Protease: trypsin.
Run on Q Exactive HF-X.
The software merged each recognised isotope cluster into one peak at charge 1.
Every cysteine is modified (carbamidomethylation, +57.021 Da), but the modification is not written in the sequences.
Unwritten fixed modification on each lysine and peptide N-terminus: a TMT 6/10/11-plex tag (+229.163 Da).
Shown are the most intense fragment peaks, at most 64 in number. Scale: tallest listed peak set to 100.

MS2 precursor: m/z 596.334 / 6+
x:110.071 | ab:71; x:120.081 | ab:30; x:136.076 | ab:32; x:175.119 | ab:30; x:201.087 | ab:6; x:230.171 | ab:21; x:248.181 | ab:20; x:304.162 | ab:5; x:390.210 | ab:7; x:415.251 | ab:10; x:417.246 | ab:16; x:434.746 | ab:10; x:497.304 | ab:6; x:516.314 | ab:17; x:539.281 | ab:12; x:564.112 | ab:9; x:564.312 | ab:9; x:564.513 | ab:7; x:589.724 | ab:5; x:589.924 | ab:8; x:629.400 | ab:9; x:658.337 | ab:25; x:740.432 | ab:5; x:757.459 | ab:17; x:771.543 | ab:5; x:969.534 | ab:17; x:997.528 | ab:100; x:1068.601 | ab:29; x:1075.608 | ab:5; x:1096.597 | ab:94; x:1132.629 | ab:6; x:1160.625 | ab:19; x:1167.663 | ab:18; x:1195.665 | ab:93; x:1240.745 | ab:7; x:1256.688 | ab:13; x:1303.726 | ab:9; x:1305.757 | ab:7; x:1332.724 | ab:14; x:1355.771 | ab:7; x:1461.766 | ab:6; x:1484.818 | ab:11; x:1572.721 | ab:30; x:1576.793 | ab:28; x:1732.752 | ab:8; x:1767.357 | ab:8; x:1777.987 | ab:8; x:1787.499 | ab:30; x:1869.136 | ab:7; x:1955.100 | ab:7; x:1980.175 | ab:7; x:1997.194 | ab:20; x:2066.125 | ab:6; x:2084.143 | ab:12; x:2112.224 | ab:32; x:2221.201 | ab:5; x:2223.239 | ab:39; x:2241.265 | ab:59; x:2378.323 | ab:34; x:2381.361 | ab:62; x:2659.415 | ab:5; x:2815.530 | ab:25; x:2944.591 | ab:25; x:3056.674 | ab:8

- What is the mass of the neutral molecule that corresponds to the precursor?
  3571.960 Da, found by subtracting 1.00728 from the m/z and multiplying the difference by 6.

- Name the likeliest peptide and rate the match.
  RQPQEEVVHEDQGKKPQDQLVIER
Estimated confidence: 0.98

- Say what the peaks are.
  110.071 [immonium H] | 175.119 [y1] | 230.171 [tag ion] | 304.162 [y2] | 417.246 [y3] | 434.746 [b5^2] | 497.304 [b2-NH3] | 516.314 [y4] | 629.400 [y5] | 740.432 [y6-NH3] | 757.459 [y6] | 969.534 [a6] | 997.528 [b6] | 1068.601 [a7] | 1096.597 [b7] | 1167.663 [a8] | 1195.665 [b8] | 1332.724 [b9] | 1461.766 [b10] | 1576.793 [b11] | 1869.136 [y12] | 1980.175 [y13-NH3] | 1997.194 [y13] | 2112.224 [y14] | 2223.239 [y15-H2O] | 2241.265 [y15] | 2378.323 [y16] | 2944.591 [b19]

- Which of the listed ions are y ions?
  y1, y2, y3, y4, y5, y6, y12, y13, y14, y15 and y16.